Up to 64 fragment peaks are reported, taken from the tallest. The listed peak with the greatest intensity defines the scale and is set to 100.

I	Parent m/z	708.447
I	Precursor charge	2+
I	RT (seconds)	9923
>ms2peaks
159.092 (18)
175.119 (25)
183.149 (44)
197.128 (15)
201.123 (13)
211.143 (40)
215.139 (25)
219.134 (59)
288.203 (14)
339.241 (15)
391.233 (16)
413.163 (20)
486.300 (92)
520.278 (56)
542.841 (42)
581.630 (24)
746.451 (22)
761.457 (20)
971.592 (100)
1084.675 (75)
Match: IPLKPPPVELLTV
How sure: 0.90
PTMs: none
Elemental formula: C69H118N14O17
Share of listed intensity explained: 81%
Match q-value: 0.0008
Taxon: Mus musculus
Assignments:
a2	183.149
internal PV	197.128
y2-18	201.123
b2	211.143
internal LT	215.139
y2	219.134
internal PLK	339.241
internal PPPV	391.233
b9^2	486.300
internal PPPVE	520.278
b10^2	542.841
b9	971.592
b10	1084.675

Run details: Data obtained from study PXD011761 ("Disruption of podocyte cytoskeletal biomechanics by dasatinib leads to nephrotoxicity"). Sample species: Mus musculus. Conditions of this sample: strain: conditionally immortalized mouse podocyte line; material: differentiated podocytes (cultured cells); treatment: dasatinib; dose: 2 µM; time: 1 h treatment; extract: phosphotyrosine immunoprecipitation, in-gel trypsin digest. The peptides result from digestion with trypsin. MS/MS acquired on Q Exactive.